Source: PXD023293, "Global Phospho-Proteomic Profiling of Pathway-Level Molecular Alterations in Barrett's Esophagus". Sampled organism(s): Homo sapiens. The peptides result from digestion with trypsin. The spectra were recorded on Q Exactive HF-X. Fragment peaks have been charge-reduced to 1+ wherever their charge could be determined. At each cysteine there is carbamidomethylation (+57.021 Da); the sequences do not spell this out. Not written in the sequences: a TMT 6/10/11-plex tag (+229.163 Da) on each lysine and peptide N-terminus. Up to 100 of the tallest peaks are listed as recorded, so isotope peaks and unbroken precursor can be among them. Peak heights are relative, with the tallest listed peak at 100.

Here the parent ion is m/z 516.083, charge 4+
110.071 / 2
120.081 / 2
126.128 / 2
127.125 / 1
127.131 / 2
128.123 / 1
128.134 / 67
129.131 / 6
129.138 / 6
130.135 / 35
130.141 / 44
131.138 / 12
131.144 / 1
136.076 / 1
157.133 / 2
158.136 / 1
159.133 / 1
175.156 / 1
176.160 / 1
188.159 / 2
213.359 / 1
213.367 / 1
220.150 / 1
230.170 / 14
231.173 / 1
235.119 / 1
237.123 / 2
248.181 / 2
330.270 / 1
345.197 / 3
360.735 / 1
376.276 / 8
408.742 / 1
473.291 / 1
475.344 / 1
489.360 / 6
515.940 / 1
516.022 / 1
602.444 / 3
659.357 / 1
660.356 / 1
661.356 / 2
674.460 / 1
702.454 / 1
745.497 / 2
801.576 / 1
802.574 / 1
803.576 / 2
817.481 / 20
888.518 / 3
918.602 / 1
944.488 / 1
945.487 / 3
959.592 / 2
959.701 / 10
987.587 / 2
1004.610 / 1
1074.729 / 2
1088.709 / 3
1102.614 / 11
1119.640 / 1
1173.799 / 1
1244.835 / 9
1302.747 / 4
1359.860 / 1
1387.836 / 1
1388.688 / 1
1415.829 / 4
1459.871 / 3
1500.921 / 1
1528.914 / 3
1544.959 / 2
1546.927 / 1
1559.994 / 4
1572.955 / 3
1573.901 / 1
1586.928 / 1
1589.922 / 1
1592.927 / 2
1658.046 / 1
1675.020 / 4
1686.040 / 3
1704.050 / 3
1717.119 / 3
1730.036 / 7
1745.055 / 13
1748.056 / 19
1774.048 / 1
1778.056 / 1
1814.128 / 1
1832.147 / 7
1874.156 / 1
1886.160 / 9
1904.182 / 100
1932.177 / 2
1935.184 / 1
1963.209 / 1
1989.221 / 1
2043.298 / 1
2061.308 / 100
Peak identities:
126.128 reporter ion
127.125 reporter ion
127.131 reporter ion
128.123 reporter ion
128.134 reporter ion
129.131 reporter ion
129.138 reporter ion
130.135 reporter ion
130.141 reporter ion
131.138 reporter ion
131.144 reporter ion
230.170 intact tag
231.173 intact tag+i
345.197 b1
376.276 y1
489.360 y2
602.444 y3
674.460 a2
702.454 b2
817.481 b3
888.518 b4
959.592 a5
959.701 y4
987.587 b5
1074.729 y5
1102.614 b6
1173.799 y6
1244.835 y7
1359.860 y8
1459.871 b7
1544.959 a8
1572.955 b8
1658.046 a9
1686.040 b9
1717.119 y9
2061.308 parent
Likeliest peptide: DKDAVDKLLK
Confidence: 99%
Modifications: only the fixed ones
Elemental formula: C82[13C]16H169N17[15N]4O25
Calculated monoisotopic mass: 2060.3017 Da
Cleavages seen: 9 of 9
Measured neutral mass: 2060.303 Da
Stretches of unproven order: none